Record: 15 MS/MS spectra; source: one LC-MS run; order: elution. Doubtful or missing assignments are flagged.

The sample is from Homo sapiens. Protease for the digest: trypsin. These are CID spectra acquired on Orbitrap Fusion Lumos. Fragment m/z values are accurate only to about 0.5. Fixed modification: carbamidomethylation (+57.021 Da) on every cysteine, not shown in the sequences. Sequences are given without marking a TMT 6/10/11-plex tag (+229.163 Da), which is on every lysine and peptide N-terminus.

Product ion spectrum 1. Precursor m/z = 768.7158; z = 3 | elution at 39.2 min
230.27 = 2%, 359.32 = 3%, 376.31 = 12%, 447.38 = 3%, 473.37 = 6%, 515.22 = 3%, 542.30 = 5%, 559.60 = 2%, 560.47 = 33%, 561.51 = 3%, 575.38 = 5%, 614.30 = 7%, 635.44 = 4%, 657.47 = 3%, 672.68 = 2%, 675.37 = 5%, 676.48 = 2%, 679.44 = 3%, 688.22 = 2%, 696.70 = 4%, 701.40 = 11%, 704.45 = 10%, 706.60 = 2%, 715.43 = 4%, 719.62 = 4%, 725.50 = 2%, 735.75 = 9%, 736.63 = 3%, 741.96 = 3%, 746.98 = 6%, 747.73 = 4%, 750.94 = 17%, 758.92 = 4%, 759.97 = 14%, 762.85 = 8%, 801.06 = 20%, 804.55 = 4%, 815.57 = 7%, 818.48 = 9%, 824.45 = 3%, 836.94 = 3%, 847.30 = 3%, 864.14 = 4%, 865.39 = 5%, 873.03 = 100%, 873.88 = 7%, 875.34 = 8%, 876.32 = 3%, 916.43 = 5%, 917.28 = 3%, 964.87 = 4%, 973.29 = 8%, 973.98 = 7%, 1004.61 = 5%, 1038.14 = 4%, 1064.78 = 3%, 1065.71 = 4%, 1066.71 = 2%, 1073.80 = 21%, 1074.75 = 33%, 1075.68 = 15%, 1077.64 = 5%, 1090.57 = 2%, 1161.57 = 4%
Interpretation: ESEEGNPVRGSEEDSPK, high
Annotated peaks: 376.31 -> y(1)+, 473.37 -> y(2)+, 560.47 -> y(3)+, 561.51 -> y(3)+ isotope, 575.38 -> b(3)+, 657.47 -> y(4)-H2O+, 675.37 -> y(4)+, 676.48 -> y(4)+ isotope, 704.45 -> b(4)+, 715.43 -> y(11)++, 750.94 -> b(12)++, 762.85 -> p-H2O+++, 801.06 -> y(13)++, 804.55 -> y(5)+, 815.57 -> b(13)++, 873.03 -> b(14)++, 875.34 -> b(6)+, 876.32 -> b(6)+ isotope, 973.29 -> y(16)++, 1077.64 -> y(8)+

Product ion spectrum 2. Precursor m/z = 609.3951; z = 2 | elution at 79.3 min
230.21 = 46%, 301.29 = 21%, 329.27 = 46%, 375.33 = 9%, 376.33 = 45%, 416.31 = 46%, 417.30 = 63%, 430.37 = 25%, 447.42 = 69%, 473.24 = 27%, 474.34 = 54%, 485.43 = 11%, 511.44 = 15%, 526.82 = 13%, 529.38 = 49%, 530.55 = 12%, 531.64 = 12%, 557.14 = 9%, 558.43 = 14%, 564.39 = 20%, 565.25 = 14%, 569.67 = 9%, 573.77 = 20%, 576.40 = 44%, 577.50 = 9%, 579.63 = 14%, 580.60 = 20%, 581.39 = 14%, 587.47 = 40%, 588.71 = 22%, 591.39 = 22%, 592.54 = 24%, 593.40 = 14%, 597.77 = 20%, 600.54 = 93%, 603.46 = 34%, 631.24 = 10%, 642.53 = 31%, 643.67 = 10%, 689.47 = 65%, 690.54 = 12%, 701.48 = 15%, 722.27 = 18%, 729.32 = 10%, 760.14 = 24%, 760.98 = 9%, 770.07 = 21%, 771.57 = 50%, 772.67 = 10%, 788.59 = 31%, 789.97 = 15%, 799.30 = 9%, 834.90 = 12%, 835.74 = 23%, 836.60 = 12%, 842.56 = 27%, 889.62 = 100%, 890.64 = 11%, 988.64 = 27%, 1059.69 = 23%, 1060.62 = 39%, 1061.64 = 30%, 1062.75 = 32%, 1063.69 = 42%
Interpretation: VTVLEAK, fairly high
Annotated peaks: 301.29 -> a(1)+, 329.27 -> b(1)+, 376.33 -> y(1)+, 430.37 -> b(2)+, 447.42 -> y(2)+, 511.44 -> b(3)-H2O+, 529.38 -> b(3)+, 530.55 -> b(3)+ isotope, 558.43 -> y(3)-H2O+, 576.40 -> y(3)+, 577.50 -> y(3)+ isotope, 600.54 -> p-H2O++, 642.53 -> b(4)+, 643.67 -> b(4)+ isotope, 689.47 -> y(4)+, 690.54 -> y(4)+ isotope, 771.57 -> b(5)+, 772.67 -> b(5)+ isotope, 788.59 -> y(5)+, 842.56 -> b(6)+, 889.62 -> y(6)+, 890.64 -> y(6)+ isotope

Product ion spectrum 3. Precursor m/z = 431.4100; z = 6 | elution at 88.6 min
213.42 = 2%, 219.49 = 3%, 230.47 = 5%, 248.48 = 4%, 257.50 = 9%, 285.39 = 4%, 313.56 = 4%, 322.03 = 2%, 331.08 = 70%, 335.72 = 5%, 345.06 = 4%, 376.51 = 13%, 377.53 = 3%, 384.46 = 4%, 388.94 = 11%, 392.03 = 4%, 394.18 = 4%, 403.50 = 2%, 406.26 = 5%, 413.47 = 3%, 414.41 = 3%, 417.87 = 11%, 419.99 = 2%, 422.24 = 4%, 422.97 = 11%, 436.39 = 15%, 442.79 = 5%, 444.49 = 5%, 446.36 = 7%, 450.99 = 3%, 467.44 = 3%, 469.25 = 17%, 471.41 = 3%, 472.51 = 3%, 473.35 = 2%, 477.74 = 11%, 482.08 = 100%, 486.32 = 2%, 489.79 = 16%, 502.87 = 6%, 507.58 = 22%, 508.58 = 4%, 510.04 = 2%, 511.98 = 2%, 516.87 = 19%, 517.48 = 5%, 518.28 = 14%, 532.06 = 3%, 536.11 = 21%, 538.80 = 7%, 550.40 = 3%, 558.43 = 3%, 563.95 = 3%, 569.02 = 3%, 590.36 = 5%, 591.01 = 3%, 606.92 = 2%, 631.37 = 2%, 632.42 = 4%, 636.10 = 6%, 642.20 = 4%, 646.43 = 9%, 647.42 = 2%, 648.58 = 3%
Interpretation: unknown

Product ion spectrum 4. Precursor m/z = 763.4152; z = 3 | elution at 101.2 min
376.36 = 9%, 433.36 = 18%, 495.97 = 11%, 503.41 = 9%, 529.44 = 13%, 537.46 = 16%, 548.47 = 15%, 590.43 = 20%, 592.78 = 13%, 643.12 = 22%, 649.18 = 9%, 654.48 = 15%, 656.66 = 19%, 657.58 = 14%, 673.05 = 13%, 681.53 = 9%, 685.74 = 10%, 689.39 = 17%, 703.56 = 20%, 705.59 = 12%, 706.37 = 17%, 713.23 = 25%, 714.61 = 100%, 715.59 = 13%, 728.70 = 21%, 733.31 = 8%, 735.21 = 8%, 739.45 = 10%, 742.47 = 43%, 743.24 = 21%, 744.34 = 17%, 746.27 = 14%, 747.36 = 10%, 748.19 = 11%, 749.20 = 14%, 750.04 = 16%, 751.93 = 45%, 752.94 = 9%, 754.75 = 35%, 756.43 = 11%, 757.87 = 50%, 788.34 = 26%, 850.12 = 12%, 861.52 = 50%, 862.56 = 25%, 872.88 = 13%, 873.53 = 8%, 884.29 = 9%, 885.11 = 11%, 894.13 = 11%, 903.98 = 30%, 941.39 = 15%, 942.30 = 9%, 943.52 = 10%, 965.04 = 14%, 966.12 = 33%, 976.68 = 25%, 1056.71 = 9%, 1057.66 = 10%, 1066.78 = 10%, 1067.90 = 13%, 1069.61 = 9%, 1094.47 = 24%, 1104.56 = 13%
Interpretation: RGSLLWNQQDGTLSLSQR, high
Annotated peaks: 503.41 -> y(4)+, 590.43 -> y(5)+, 703.56 -> y(6)+, 714.61 -> b(10)++, 757.87 -> p-H2O+++, 850.12 -> b(13)++, 861.52 -> y(8)+, 862.56 -> y(8)+ isotope, 976.68 -> y(9)+, 1056.71 -> b(7)+, 1057.66 -> b(17)++, 1104.56 -> y(10)+

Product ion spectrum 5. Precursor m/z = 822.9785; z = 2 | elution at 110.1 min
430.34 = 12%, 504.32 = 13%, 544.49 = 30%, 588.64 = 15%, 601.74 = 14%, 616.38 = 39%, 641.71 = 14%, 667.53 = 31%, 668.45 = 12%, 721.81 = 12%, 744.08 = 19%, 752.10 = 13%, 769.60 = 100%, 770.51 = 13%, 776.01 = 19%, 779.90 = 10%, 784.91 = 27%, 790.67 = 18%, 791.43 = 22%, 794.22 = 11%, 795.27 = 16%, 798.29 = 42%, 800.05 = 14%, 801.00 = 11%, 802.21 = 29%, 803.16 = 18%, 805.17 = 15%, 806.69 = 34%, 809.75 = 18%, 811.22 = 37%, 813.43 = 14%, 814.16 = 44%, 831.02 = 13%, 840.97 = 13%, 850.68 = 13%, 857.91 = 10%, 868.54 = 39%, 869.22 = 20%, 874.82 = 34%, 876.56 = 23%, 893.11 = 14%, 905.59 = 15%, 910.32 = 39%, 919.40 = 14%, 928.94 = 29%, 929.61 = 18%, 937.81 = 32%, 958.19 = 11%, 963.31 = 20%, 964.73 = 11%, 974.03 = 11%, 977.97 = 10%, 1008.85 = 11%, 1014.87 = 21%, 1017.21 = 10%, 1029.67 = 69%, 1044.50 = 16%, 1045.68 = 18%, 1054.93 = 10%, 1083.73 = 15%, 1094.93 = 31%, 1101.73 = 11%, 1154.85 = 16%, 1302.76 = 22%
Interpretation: ISWPYPQPAK, high
Annotated peaks: 430.34 -> b(2)+, 544.49 -> y(3)+, 616.38 -> b(3)+, 769.60 -> y(5)+, 770.51 -> y(5)+ isotope, 814.16 -> p-H2O++, 876.56 -> b(5)+, 1029.67 -> y(7)+, 1083.73 -> b(7)-H2O+, 1101.73 -> b(7)+, 1302.76 -> y(9)+

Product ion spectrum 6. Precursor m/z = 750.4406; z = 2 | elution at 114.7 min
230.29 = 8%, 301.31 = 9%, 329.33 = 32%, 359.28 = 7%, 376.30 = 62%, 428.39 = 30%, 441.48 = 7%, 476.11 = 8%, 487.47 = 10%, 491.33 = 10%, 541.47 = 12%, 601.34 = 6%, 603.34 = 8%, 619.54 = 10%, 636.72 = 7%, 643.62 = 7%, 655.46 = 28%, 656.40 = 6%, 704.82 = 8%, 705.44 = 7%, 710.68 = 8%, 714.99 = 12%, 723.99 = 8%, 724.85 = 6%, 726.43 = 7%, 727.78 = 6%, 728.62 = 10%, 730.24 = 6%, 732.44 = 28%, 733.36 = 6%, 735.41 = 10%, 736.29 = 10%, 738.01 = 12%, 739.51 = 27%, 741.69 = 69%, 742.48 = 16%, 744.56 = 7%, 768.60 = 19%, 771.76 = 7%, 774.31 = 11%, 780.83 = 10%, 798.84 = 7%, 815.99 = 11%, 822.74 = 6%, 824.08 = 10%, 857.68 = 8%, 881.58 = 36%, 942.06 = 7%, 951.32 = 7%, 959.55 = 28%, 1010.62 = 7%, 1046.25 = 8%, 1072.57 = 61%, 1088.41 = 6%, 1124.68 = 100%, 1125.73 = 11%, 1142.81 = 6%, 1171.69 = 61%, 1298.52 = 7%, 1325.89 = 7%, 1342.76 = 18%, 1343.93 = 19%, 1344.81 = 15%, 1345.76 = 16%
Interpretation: VVLNILQDSNR, high
Annotated peaks: 301.31 -> a(1)+, 329.33 -> b(1)+, 359.28 -> y(3)-NH3+, 376.30 -> y(3)+, 428.39 -> b(2)+, 491.33 -> y(4)+, 541.47 -> b(3)+, 601.34 -> y(5)-H2O+, 619.54 -> y(5)+, 655.46 -> b(4)+, 656.40 -> b(4)+ isotope, 732.44 -> y(6)+, 733.36 -> y(6)+ isotope, 741.69 -> p-H2O++, 768.60 -> b(5)+, 881.58 -> b(6)+, 959.55 -> y(8)+, 1072.57 -> y(9)+, 1124.68 -> b(8)+, 1125.73 -> b(8)+ isotope, 1171.69 -> y(10)+, 1325.89 -> b(10)+

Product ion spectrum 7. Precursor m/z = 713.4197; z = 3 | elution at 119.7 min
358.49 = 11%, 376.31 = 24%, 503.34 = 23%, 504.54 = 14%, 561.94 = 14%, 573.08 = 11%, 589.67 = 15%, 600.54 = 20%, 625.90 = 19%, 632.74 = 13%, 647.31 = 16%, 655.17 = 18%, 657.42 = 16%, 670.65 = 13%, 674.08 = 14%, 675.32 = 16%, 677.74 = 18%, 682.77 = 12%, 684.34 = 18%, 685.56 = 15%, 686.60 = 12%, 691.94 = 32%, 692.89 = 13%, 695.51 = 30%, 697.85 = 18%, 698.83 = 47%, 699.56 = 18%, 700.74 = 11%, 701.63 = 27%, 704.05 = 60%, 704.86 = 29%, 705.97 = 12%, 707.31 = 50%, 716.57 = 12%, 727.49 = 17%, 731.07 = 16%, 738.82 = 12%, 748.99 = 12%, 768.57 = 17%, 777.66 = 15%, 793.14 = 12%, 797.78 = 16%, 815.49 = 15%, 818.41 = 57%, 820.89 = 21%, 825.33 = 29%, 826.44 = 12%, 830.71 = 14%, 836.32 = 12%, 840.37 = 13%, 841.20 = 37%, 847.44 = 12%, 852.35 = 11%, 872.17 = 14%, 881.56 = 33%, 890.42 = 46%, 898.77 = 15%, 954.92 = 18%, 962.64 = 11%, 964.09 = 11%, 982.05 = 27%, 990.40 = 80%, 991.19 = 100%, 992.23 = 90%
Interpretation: no confident match

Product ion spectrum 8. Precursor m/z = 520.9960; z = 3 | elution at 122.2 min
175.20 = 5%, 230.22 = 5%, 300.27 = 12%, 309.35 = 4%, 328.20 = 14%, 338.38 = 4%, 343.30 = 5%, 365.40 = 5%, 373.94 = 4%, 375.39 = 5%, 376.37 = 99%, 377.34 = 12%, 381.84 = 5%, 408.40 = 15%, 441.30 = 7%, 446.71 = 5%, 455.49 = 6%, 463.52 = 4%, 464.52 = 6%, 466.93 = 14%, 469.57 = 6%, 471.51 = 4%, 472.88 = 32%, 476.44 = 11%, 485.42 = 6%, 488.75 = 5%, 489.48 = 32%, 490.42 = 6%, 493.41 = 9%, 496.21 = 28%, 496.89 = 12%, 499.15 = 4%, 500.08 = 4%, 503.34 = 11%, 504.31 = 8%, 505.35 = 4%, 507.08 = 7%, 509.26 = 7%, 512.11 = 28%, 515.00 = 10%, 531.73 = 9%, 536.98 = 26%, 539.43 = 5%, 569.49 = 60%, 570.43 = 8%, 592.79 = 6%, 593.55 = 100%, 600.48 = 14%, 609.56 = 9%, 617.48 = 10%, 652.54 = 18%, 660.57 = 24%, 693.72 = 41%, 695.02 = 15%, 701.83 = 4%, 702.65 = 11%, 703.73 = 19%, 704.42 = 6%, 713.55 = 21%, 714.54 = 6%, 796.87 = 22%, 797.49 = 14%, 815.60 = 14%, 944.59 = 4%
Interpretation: IPVLYEQLK, high
Annotated peaks: 309.35 -> y(3)++, 343.30 -> b(1)+, 373.94 -> y(4)++, 376.37 -> y(1)+, 377.34 -> y(1)+ isotope, 408.40 -> b(5)++, 455.49 -> y(5)++, 471.51 -> y(2)-H2O+, 472.88 -> b(6)++, 489.48 -> y(2)+, 490.42 -> y(2)+ isotope, 512.11 -> y(6)++, 536.98 -> b(7)++, 539.43 -> b(3)+, 593.55 -> b(8)++, 600.48 -> y(3)-NH3+, 617.48 -> y(3)+, 652.54 -> b(4)+, 797.49 -> b(5)-H2O+, 815.60 -> b(5)+, 944.59 -> b(6)+

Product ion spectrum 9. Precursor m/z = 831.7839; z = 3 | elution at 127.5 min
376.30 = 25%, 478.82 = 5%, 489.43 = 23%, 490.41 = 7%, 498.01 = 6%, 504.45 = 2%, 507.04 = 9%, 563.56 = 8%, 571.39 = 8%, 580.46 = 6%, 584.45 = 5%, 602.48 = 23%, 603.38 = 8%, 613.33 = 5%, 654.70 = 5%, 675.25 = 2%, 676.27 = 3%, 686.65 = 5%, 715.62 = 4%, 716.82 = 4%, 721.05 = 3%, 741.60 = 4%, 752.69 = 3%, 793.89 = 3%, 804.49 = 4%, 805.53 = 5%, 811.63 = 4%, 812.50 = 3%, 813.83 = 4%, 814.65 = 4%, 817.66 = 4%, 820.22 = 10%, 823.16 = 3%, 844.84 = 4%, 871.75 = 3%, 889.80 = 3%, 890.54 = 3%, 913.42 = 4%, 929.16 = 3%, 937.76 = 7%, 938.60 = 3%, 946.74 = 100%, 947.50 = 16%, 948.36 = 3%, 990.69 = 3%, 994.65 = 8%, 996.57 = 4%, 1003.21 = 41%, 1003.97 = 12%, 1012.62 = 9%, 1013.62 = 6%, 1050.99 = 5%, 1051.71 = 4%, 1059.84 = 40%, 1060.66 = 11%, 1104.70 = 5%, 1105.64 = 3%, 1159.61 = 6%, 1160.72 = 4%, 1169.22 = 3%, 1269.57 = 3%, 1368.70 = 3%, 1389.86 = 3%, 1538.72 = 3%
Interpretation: LNNPGSTVFTEDCNILLK, high
Annotated peaks: 376.30 -> y(1)+, 489.43 -> y(2)+, 490.41 -> y(2)+ isotope, 507.04 -> b(8)++, 571.39 -> b(3)+, 580.46 -> b(9)++, 584.45 -> y(3)-H2O+, 602.48 -> y(3)+, 603.38 -> y(3)+ isotope, 715.62 -> y(4)+, 741.60 -> y(10)++, 811.63 -> y(5)-H2O+, 946.74 -> b(15)++, 1003.21 -> b(16)++, 1012.62 -> b(8)+, 1013.62 -> b(8)+ isotope, 1059.84 -> b(17)++, 1104.70 -> y(7)+, 1105.64 -> y(7)+ isotope, 1159.61 -> b(9)+, 1160.72 -> b(9)+ isotope, 1389.86 -> b(11)+

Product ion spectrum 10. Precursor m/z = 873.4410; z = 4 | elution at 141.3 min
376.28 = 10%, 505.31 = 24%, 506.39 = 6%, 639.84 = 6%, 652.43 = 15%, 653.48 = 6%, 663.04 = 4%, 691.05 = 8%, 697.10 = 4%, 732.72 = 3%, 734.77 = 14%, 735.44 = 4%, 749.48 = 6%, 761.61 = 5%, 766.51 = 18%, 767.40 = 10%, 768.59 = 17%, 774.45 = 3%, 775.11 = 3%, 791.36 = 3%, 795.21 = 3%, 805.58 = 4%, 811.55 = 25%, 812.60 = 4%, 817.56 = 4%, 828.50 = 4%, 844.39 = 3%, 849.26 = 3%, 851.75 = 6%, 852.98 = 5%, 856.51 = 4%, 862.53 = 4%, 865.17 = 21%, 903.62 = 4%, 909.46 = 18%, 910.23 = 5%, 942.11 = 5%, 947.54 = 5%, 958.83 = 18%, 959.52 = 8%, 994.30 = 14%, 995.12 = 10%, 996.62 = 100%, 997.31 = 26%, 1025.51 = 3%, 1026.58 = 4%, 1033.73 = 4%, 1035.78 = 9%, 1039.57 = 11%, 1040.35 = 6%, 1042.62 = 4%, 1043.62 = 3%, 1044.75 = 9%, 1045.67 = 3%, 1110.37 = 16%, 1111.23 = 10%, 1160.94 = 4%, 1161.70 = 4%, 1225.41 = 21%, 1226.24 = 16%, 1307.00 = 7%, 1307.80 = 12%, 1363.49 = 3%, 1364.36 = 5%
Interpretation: CCPGSPDIDKLDVATMTEYLNFEK, high
Annotated peaks: 376.28 -> y(1)+, 505.31 -> y(2)+, 506.39 -> y(2)+ isotope, 652.43 -> y(3)+, 653.48 -> y(3)+ isotope, 749.48 -> y(4)-NH3+, 766.51 -> y(4)+, 767.40 -> y(4)+ isotope, 791.36 -> b(5)+, 958.83 -> b(13)++, 994.30 -> b(14)++, 1035.78 -> b(15)-H2O++, 1042.62 -> y(6)+, 1043.62 -> y(6)+ isotope, 1044.75 -> b(15)++, 1110.37 -> b(16)++, 1225.41 -> b(18)++

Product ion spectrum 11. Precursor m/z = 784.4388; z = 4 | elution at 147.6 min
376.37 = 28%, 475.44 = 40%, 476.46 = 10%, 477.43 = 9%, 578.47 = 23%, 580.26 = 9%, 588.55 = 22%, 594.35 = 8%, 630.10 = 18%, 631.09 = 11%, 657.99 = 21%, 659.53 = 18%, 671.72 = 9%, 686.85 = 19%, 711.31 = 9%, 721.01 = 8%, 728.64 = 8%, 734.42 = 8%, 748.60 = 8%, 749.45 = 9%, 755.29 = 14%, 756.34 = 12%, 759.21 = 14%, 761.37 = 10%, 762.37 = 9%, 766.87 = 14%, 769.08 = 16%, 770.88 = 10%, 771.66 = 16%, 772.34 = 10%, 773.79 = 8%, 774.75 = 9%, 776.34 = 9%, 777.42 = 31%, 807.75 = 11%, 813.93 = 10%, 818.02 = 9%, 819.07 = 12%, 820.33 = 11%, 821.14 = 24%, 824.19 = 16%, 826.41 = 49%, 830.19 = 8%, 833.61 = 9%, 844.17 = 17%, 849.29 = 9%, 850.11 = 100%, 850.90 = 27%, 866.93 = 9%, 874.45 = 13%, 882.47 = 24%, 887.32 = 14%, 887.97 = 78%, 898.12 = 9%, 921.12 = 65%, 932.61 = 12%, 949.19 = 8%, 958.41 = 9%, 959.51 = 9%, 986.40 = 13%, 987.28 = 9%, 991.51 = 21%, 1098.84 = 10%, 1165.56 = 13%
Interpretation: GELVCLEEVLQNKDNEFALVK, fairly high
Annotated peaks: 376.37 -> y(1)+, 475.44 -> y(2)+, 476.46 -> y(2)+ isotope, 588.55 -> y(3)+, 659.53 -> y(4)+, 807.75 -> b(12)++, 986.40 -> b(13)++

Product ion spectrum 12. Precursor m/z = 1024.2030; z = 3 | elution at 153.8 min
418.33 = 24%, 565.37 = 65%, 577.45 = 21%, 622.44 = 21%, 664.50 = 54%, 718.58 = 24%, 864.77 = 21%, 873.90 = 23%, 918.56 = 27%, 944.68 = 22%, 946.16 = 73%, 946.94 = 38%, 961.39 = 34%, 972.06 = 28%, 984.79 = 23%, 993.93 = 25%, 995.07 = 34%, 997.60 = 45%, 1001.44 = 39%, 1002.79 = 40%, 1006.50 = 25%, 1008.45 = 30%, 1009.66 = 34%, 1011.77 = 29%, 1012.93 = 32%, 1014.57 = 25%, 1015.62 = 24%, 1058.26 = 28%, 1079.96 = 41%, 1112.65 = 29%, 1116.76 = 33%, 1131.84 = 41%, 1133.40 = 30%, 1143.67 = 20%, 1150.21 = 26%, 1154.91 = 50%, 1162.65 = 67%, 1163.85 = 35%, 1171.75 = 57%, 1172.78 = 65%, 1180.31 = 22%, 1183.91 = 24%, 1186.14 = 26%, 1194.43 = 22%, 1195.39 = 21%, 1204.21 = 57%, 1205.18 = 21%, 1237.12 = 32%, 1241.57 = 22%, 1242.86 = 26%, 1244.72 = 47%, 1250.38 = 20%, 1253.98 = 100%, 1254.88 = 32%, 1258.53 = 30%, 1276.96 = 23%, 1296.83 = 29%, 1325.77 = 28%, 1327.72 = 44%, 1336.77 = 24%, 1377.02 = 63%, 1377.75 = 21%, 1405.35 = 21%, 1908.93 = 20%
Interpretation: VELLGETSIAECLTYLDNGVVFVGSR, fairly high
Annotated peaks: 418.33 -> y(4)+, 565.37 -> y(5)+, 664.50 -> y(6)+, 864.77 -> b(14)-H2O++, 873.90 -> b(14)++, 946.16 -> b(15)-H2O++, 1002.79 -> b(16)-H2O++, 1011.77 -> b(16)++, 1143.67 -> a(9)+, 1154.91 -> b(19)++, 1162.65 -> y(11)+, 1171.75 -> b(9)+, 1194.43 -> y(22)++, 1204.21 -> b(20)++, 1242.86 -> b(10)+, 1244.72 -> b(21)-H2O++, 1253.98 -> b(21)++, 1325.77 -> y(12)+, 1377.02 -> b(23)++, 1405.35 -> b(24)++, 1908.93 -> b(15)+

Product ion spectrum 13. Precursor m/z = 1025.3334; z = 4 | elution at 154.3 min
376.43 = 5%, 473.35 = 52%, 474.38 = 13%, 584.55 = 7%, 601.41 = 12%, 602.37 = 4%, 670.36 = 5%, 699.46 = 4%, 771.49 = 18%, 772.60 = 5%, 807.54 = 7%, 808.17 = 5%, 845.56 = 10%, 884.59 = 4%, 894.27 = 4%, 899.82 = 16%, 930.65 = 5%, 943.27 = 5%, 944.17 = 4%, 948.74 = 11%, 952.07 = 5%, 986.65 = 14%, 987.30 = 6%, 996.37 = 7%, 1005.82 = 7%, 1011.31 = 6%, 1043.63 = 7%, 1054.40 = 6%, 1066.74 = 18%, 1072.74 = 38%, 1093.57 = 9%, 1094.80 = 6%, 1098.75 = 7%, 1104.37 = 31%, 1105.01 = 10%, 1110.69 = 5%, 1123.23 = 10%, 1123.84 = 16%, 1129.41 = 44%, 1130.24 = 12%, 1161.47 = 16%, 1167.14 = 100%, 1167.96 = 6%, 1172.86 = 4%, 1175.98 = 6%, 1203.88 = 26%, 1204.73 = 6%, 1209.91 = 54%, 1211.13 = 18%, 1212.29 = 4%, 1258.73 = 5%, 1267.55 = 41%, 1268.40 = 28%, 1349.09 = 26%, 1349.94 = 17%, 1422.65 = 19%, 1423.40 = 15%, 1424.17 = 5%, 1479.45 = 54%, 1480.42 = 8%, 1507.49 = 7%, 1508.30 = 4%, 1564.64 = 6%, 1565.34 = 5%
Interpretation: IQDLPPVDLSLVNKDENAIYFLGNSLGLQPK, fairly high
Annotated peaks: 376.43 -> y(1)+, 473.35 -> y(2)+, 474.38 -> y(2)+ isotope, 601.41 -> y(3)+, 602.37 -> y(3)+ isotope, 699.46 -> b(4)+, 771.49 -> y(5)+, 772.60 -> y(5)+ isotope, 884.59 -> y(6)+, 1267.55 -> b(19)++, 1349.09 -> b(20)++, 1422.65 -> b(21)++, 1507.49 -> b(23)++, 1564.64 -> b(24)++

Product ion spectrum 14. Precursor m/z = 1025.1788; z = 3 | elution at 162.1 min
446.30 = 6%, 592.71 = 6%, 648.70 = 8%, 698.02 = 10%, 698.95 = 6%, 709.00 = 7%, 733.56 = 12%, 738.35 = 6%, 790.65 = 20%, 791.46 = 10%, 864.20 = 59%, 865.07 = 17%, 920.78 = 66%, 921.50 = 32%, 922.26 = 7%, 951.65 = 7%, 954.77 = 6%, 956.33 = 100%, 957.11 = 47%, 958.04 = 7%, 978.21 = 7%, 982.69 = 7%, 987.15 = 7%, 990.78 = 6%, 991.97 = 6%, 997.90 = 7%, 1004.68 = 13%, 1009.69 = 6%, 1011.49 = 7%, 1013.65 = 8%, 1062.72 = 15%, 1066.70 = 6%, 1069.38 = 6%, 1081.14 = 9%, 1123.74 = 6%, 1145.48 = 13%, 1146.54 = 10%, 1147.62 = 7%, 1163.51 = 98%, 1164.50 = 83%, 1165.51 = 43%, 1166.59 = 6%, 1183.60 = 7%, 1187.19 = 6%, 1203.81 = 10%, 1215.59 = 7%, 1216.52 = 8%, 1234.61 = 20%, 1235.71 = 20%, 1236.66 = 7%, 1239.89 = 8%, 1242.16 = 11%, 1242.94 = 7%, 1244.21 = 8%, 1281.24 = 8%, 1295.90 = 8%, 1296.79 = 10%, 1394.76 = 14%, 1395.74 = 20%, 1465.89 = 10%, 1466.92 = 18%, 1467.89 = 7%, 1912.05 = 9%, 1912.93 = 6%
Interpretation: YAETLFDILVAGGM[+15.9949]LAPGGTLADDMMR, fairly high
Annotated peaks: 446.30 -> b(2)-H2O+, 698.02 -> b(10)++, 733.56 -> b(11)++, 738.35 -> y(6)+, 790.65 -> b(13)++, 864.20 -> b(14)++, 920.78 -> b(15)++, 954.77 -> b(6)+, 956.33 -> b(16)++, 1004.68 -> b(17)++, 1009.69 -> y(9)+, 1066.70 -> y(10)+, 1069.38 -> b(7)+, 1145.48 -> y(11)-H2O+, 1146.54 -> y(11)-H2O+ isotope, 1163.51 -> y(11)+, 1164.50 -> y(11)+ isotope, 1216.52 -> y(12)-H2O+, 1234.61 -> y(12)+, 1295.90 -> b(9)+, 1296.79 -> y(25)-H2O++, 1394.76 -> b(10)+, 1465.89 -> b(11)+

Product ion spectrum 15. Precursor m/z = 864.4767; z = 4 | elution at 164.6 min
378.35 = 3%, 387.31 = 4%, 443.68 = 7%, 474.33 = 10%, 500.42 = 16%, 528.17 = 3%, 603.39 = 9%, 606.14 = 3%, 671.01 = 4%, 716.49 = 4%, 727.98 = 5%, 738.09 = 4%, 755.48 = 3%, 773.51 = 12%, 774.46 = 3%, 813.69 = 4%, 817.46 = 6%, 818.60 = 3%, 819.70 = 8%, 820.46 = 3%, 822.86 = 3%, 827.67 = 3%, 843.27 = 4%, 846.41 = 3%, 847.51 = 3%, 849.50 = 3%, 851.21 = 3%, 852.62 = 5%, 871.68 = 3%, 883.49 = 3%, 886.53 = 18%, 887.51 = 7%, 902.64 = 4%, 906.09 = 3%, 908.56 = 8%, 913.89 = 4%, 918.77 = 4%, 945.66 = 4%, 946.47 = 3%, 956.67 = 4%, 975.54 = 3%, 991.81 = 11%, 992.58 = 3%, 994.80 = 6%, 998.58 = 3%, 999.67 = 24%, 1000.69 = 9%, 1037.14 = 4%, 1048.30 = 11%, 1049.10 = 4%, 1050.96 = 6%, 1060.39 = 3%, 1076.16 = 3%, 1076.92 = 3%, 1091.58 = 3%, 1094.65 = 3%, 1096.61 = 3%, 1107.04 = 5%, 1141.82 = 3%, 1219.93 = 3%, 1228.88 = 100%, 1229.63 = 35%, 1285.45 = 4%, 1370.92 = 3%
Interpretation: AQVTSGLLPFPEVTLQALGEDEITLESVLR, fairly high
Annotated peaks: 387.31 -> y(3)+, 474.33 -> y(4)+, 500.42 -> a(3)+, 603.39 -> y(5)+, 755.48 -> b(6)-H2O+, 773.51 -> b(6)+, 774.46 -> b(6)+ isotope, 817.46 -> y(7)+, 818.60 -> y(7)+ isotope, 886.53 -> b(7)+, 887.51 -> b(7)+ isotope, 991.81 -> b(17)++, 999.67 -> b(8)+, 1000.69 -> b(8)+ isotope, 1048.30 -> b(18)++, 1096.61 -> b(9)+, 1228.88 -> y(22)++